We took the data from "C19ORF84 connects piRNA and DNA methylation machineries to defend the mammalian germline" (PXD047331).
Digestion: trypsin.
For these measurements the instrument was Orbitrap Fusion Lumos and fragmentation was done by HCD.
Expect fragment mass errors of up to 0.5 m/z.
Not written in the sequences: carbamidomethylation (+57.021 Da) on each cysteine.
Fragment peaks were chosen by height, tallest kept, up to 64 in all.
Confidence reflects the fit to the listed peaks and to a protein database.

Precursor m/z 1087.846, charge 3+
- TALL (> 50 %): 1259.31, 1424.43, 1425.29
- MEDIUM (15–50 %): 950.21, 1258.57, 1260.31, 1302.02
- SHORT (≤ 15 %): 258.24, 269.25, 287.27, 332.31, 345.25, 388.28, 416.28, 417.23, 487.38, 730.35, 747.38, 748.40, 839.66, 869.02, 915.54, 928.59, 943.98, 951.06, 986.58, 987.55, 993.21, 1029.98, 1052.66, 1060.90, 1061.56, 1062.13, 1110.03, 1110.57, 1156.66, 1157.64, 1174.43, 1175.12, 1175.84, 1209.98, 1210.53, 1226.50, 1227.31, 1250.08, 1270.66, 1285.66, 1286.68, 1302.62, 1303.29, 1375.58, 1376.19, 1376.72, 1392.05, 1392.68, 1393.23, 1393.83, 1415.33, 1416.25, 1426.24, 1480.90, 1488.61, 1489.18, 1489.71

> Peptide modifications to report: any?
Yes. Modification list: oxidation on M13.

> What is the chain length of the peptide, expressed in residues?
30 amino acid residues.

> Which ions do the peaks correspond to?
269.25 b3-H2O, 287.27 b3, 416.28 b4, 417.23 b4 M+1, 487.38 y4, 747.38 b7, 748.40 b7 M+1, 986.58 y9, 1156.66 y11, 1258.57 b12 or y23++, 1285.66 y12, 1286.68 y12 M+1, 1302.02 y24++

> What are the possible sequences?
ASQEPFSPAEDVM[Oxidation]ETDLLEGLAANQDRPSK
Confidence in the match: 0.99

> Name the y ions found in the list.
y4, y9, y11, y12 and y24.